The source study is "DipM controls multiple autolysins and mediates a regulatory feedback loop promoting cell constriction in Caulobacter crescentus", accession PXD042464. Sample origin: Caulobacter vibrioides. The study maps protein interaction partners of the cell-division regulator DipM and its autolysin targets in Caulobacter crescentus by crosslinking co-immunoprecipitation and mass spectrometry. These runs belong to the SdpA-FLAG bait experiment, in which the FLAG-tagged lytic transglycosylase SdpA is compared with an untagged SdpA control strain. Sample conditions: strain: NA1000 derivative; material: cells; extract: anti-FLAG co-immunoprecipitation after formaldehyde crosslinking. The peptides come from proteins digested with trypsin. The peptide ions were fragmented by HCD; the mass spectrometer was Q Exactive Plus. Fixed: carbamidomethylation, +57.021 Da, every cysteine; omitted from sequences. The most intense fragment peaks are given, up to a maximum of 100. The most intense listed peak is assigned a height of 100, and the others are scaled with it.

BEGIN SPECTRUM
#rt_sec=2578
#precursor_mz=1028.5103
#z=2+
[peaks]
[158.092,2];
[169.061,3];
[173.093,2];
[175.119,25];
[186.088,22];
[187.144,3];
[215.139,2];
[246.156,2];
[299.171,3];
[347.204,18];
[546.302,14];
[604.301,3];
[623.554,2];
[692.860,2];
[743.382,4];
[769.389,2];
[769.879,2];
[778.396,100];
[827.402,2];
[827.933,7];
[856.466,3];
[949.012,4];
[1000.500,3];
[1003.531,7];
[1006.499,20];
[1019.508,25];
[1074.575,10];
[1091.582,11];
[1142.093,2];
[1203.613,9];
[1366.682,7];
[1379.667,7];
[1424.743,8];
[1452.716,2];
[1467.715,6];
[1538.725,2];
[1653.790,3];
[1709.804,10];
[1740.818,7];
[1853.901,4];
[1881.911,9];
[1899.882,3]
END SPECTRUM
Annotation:
175.119	y1
246.156	y2
347.204	y3
604.301	y5
1091.582	y9
546.302	y9++
778.396	y13++
186.088	b2
299.171	b3
1452.716	b13
1709.804	b15
1881.911	b17
743.382	y6-NH3
856.466	y7-NH3
1003.531	y8-NH3
1074.575	y9-NH3
1203.613	y10-NH3
1366.682	y11-NH3
1467.715	y12-NH3
769.389	y13-H2O++
769.879	y13-NH3++
1653.790	y14-NH3
827.402	y14-NH3++
1740.818	y15-NH3
1853.901	y16-NH3
169.061	b2-NH3
158.092	a2
1019.508	p-H2O++
173.093	int. AT
Best hit: GQISDATYEAFLRQETAR - 90%
Chemical formula: C88H138N26O31 | Monoisotopic mass: 2055.0021 Da | Mass error: +1.9 ppm | Bonds covered: 8 of 17 | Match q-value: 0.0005 | Stretches of unproven order: G1-Q2, S4-D5, A6-E9, A10-R13, Q14-E15